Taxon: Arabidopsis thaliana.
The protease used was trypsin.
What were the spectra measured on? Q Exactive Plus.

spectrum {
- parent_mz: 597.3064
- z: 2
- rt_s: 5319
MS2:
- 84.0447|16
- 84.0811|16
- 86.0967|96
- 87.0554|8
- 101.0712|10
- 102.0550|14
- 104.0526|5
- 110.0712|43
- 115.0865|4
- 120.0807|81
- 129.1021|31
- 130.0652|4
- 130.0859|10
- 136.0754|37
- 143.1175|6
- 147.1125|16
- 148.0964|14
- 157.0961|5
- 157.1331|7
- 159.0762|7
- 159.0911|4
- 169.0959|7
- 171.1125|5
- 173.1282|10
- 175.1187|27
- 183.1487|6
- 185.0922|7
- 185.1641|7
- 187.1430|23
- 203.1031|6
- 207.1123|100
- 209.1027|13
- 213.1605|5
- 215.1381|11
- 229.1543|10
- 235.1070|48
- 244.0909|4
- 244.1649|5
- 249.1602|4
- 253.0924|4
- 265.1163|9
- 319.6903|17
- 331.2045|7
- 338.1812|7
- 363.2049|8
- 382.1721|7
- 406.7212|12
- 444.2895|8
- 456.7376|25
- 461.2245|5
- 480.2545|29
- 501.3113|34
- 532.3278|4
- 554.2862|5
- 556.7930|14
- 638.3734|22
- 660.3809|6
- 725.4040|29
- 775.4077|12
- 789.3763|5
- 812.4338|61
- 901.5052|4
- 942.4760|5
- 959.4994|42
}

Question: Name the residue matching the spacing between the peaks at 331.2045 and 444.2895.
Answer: The residue mass of leucine or isoleucine (L/I) is 113.0841, which matches the gap of 113.0850.

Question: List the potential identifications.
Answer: SFFSSHGLGVR - secure

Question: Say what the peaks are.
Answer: y1 = 175.1187 | y3 = 331.2045 | y4 = 444.2895 | y5 = 501.3113 | y6 = 638.3734 | y6++ = 319.6903 | y7 = 725.4040 | y7++ = 363.2049 | y8 = 812.4338 | y8++ = 406.7212 | y9 = 959.4994 | y9++ = 480.2545 | b2 = 235.1070 | b3 = 382.1721 | y9-NH3 = 942.4760 | a2 = 207.1123 | int(GV-CO) = 129.1021 | int(GL-CO) = 143.1175 | int(GV) = 157.0961 | int(GL) = 171.1125 | imm L/I = 86.0967 | imm H = 110.0712 | imm F = 120.0807

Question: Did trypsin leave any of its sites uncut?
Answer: Count: 0.